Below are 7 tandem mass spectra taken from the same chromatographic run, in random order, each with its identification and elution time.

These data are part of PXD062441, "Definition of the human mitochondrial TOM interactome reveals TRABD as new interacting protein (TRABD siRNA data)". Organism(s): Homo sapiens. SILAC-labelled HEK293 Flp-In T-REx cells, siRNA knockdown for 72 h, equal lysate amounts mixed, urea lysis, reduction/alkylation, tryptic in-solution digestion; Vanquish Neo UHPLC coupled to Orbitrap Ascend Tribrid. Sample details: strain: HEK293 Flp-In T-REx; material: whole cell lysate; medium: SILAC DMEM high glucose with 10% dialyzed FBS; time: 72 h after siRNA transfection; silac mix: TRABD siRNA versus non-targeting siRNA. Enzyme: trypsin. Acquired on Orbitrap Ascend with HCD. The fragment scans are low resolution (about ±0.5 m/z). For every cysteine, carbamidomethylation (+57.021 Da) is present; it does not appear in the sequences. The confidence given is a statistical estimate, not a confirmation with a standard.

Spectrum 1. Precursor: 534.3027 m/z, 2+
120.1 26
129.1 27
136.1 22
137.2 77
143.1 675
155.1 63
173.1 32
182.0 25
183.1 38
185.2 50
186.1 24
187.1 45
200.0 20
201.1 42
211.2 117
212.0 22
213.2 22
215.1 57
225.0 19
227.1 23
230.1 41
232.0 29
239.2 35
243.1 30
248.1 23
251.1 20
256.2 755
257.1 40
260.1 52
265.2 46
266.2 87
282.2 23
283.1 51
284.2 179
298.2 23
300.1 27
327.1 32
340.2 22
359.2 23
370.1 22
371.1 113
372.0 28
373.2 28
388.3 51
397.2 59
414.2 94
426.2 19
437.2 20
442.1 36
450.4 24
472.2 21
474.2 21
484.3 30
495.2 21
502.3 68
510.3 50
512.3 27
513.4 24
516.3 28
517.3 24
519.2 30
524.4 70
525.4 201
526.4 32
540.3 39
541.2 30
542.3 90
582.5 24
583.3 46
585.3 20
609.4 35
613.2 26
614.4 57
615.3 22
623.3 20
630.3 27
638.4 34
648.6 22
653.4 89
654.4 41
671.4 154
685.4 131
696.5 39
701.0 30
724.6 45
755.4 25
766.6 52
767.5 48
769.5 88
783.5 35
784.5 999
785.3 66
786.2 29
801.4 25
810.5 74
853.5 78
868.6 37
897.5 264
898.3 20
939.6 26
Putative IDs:
1. QAVCVLIEK[+8.0142] (confidence 0.99)
Peak annotations: [(155.1, "y1"), (182.0, "b2-H2O"), (183.1, "b2-NH3"), (200.0, "b2"), (266.2, "y2-H2O"), (282.2, "b3-NH3"), (284.2, "y2"), (397.2, "y3"), (442.1, "b4-NH3"), (510.3, "y4"), (525.4, "prec-H2O++"), (540.3, "b5-H2O"), (609.4, "y5"), (653.4, "b6-H2O"), (654.4, "b6-H2O isotope"), (671.4, "b6"), (769.5, "y6"), (784.5, "b7"), (785.3, "b7 isotope"), (868.6, "y7"), (939.6, "y8")]
Recorded at 38.8 min

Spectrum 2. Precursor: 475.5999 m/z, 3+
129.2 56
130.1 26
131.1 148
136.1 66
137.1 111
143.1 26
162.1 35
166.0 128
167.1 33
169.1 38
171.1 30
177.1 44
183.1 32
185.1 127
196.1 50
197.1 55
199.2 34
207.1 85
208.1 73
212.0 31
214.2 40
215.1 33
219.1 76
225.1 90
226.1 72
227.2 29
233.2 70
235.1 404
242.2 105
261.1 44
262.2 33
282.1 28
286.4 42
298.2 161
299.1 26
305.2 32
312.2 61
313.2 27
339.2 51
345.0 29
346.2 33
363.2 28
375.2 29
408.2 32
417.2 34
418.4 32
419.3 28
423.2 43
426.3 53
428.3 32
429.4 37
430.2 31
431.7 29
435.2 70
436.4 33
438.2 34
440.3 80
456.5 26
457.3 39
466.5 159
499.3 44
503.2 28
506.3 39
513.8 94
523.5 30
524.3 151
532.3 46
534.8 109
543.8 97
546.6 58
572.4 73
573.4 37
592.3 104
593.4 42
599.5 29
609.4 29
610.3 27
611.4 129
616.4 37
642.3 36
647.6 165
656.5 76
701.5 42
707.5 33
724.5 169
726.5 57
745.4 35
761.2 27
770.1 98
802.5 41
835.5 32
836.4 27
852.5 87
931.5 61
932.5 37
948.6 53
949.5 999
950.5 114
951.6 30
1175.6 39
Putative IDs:
1. LQPHPQLSPEIR[+10.0083] (confidence 0.99)
Peak annotations: [(185.1, "y1"), (225.1, "b2-NH3"), (242.2, "b2"), (298.2, "y2"), (339.2, "b3"), (466.5, "y8-H2O++"), (506.3, "y4-H2O"), (524.3, "y4"), (534.8, "y9-H2O++"), (543.8, "y9++"), (592.3, "y10++"), (611.4, "y5"), (701.5, "b6"), (724.5, "y6"), (852.5, "y7"), (949.5, "y8"), (950.5, "y8 isotope")]
Recorded at 37.6 min

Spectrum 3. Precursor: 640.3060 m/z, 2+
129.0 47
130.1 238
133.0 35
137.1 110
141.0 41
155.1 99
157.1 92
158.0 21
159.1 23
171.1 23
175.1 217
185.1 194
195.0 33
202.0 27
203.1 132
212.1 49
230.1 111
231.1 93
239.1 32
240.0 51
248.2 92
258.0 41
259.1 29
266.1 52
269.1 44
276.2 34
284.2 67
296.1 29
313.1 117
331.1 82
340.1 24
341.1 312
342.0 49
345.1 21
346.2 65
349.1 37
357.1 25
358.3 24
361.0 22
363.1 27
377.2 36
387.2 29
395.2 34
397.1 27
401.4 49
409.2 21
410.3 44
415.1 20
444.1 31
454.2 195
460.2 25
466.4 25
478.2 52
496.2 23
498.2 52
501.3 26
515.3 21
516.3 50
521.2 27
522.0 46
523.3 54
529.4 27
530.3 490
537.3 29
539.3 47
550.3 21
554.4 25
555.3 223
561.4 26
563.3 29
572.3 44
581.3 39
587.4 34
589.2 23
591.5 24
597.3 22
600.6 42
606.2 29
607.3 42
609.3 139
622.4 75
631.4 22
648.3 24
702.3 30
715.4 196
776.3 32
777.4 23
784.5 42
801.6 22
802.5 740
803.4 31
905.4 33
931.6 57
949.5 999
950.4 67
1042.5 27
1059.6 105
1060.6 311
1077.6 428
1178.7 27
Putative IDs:
1. TTQFSCTLGEK[+8.0142] (confidence 0.99)
Peak annotations: [(137.1, "y1-H2O"), (155.1, "y1"), (175.1, "a2"), (185.1, "b2-H2O"), (203.1, "b2"), (266.1, "y2-H2O"), (284.2, "y2"), (313.1, "b3-H2O"), (331.1, "b3"), (341.1, "y3"), (454.2, "y4"), (460.2, "b4-H2O"), (478.2, "b4"), (530.3, "y9-H2O++"), (555.3, "y5"), (715.4, "y6"), (784.5, "y7-H2O"), (802.5, "y7"), (803.4, "y7 isotope"), (949.5, "y8"), (950.4, "y8 isotope"), (1059.6, "y9-H2O"), (1077.6, "y9"), (1178.7, "y10")]
Recorded at 30.7 min

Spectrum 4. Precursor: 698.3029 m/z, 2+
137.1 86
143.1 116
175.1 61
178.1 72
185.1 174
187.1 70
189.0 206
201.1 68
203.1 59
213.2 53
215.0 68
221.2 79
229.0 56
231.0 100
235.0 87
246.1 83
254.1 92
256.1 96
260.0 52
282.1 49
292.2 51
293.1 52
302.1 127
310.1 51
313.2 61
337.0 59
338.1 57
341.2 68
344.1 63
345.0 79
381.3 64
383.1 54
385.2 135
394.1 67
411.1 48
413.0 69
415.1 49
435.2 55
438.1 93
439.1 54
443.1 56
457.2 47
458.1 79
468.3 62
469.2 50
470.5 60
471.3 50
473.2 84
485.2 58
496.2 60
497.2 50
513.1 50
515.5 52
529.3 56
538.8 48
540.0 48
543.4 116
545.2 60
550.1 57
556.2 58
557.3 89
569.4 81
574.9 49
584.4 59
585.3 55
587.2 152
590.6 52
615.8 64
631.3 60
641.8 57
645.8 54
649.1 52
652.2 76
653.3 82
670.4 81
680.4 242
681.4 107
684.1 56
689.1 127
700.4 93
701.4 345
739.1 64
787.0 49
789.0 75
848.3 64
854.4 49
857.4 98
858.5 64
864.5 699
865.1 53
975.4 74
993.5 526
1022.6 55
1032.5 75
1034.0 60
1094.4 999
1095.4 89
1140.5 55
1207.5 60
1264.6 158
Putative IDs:
1. MGITEYNNQCR[+10.0083] (confidence 0.99)
Peak annotations: [(185.1, "y1"), (189.0, "b2"), (302.1, "b3"), (345.0, "y2"), (385.2, "b4-H2O"), (473.2, "y3"), (569.4, "y4-H2O"), (587.2, "y4"), (689.1, "prec-H2O++"), (701.4, "y5"), (864.5, "y6"), (975.4, "y7-H2O"), (993.5, "y7"), (1094.4, "y8"), (1095.4, "y8 isotope"), (1207.5, "y9"), (1264.6, "y10")]
Recorded at 28.0 min

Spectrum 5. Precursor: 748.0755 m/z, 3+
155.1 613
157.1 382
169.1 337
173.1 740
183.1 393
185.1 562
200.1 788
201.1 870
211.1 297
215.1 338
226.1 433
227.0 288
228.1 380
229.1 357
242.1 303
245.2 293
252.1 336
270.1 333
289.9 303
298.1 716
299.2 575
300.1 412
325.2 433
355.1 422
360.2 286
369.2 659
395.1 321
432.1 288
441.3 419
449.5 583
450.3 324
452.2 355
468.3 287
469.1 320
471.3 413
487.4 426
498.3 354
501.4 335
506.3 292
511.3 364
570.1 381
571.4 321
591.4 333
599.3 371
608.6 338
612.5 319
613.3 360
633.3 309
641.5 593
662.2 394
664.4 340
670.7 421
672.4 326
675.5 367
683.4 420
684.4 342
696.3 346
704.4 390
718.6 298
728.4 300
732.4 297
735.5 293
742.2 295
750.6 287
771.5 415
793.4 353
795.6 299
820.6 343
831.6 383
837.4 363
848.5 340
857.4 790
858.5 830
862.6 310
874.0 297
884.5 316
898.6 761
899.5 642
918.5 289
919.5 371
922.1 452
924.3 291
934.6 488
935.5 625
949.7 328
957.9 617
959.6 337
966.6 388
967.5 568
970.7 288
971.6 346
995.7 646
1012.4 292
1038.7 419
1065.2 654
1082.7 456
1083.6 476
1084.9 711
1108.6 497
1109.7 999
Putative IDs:
1. ISQAEEEDQQLLGHLLLVAK[+8.0142] (confidence 0.99)
Peak annotations: [(155.1, "y1"), (173.1, "a2"), (201.1, "b2"), (226.1, "y2"), (325.2, "y3"), (664.4, "y6"), (728.4, "y13++"), (742.2, "prec-H2O+++"), (857.4, "y15++"), (858.5, "y8"), (922.1, "y16++"), (957.9, "y17++"), (959.6, "b17++"), (971.6, "y9"), (1012.4, "b9-H2O or y18-H2O++"), (1065.2, "y19++"), (1084.9, "y10")]
Recorded at 68.6 min

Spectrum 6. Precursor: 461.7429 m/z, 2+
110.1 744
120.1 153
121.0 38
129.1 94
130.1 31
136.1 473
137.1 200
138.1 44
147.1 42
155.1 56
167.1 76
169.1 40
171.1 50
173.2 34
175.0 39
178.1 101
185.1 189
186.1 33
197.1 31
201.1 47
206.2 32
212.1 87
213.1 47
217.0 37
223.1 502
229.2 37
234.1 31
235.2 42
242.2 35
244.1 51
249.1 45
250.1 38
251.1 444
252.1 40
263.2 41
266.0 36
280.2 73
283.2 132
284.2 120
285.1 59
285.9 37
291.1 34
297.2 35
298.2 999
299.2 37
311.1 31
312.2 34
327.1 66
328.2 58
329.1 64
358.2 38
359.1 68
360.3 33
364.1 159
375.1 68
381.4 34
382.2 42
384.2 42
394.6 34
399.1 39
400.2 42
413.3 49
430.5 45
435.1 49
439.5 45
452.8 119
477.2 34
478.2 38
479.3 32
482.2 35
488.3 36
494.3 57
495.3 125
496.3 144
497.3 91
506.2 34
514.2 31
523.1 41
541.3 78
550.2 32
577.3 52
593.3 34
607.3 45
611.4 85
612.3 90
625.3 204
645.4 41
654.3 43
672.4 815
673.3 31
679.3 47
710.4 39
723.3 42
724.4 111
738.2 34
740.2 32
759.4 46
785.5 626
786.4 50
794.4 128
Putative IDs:
1. HLMQDLR[+10.0083] (confidence 0.99)
Peak annotations: [(167.1, "y1-H2O"), (185.1, "y1"), (223.1, "a2"), (251.1, "b2"), (280.2, "y2-H2O"), (298.2, "y2"), (364.1, "b3-H2O"), (382.2, "b3"), (413.3, "y3"), (452.8, "prec-H2O++"), (541.3, "y4"), (607.3, "b5-H2O"), (625.3, "b5"), (654.3, "y5-H2O"), (672.4, "y5"), (673.3, "y5 isotope"), (785.5, "y6"), (786.4, "y6 isotope")]
Recorded at 22.9 min

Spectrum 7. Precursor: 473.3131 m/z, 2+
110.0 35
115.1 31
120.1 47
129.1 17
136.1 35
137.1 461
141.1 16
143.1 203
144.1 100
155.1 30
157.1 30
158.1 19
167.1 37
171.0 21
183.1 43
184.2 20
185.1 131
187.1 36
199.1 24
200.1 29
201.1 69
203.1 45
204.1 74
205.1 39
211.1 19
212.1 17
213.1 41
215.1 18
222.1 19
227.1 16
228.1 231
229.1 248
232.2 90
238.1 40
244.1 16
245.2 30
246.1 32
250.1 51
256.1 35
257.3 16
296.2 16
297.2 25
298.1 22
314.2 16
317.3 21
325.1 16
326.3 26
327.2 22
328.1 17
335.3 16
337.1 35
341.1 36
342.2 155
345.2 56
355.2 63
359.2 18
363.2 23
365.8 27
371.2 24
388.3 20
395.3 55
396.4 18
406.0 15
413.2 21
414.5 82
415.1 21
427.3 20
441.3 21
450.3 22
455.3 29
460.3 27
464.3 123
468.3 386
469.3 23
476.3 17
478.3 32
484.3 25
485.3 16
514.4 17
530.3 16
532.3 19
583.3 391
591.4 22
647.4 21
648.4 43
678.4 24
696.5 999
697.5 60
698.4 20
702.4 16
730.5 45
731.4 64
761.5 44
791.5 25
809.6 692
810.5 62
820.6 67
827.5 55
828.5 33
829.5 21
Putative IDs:
1. K[+8.0142]LLDIVAR[+10.0083] (confidence 0.99)
Peak annotations: [(167.1, "y1-H2O"), (185.1, "y1"), (232.2, "b2-H2O"), (250.1, "b2"), (256.1, "y2"), (345.2, "b3-H2O"), (355.2, "y3"), (363.2, "b3"), (460.3, "b4-H2O"), (464.3, "prec-H2O++"), (468.3, "y4"), (469.3, "y4 isotope"), (478.3, "b4"), (583.3, "y5"), (591.4, "b5"), (678.4, "y6-H2O"), (696.5, "y6"), (697.5, "y6 isotope"), (761.5, "b7"), (791.5, "y7-H2O"), (809.6, "y7"), (810.5, "y7 isotope")]
Recorded at 40.2 min